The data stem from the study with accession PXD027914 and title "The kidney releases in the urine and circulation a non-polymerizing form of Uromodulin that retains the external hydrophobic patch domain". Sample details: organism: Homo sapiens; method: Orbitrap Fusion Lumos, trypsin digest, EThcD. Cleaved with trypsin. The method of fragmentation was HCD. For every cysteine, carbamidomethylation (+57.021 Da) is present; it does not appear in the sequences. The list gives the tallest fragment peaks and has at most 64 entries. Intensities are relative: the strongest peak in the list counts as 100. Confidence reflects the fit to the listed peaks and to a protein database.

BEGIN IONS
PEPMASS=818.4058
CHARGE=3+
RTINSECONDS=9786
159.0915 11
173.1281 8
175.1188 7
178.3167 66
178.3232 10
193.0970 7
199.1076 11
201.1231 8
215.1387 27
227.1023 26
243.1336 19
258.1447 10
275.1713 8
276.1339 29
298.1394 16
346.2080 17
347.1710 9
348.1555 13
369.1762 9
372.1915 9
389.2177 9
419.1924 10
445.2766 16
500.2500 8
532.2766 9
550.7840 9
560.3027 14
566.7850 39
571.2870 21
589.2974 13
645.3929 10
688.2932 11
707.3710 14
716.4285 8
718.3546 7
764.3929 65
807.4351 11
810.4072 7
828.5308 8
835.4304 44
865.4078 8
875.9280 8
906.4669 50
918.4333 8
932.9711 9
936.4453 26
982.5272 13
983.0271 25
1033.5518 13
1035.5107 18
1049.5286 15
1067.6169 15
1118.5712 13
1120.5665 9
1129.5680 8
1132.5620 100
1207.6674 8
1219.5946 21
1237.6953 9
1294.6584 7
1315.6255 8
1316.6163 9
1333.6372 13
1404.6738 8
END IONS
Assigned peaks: 275.1713 y(2) +QK, 346.2080 y(3) +A, 445.2766 y(4) +V, 560.3027 y(5) +D, 707.3710 y(6) +F, 764.3929 y(7) +G, 835.4304 y(8) +A, 906.4669 y(9) +A, 1035.5107 y(10) +E, 1132.5620 y(11) +P, 566.7850 y(11)++, 1219.5946 y(12) +S, 1333.6372 y(13) +N, 1404.6738 y(14) +A, 243.1336 b(2) +EL, 589.2974 b(5) +FQA, 865.4078 b(7) +FE, 936.4453 b(8) +A, 1049.5286 b(9) +L, 1120.5665 b(10) +A, 258.1447 y(2)-NH3, 1315.6255 y(13)-H2O, 1316.6163 y(13)-NH3, 372.1915 b(3)-H2O, 500.2500 b(4)-H2O, 571.2870 b(5)-H2O, 718.3546 b(6)-H2O, 918.4333 b(8)-H2O, 215.1387 a(2), 199.1076 internal-PE-CO, 227.1023 internal-PE, 276.1339 internal-FQ, 298.1394 internal-PEA, 347.1710 internal-FQA, 348.1555 internal-AFE, 369.1762 internal-PEAA, 389.2177 internal-LFQ, 419.1924 internal-AFEA
Sequences that fit: {"ELFQAFEALANSPEAAGFDVAQK": 0.99}
Elemental formula: C111H165N27O36; Monoisotopic mass: 2452.1911 Da; Share of listed intensity explained: 71%; Backbone bonds with an ion: 17 of 22; Stretches of unproven order: E1-L2, F3-A5, F6-E7, Q22-K23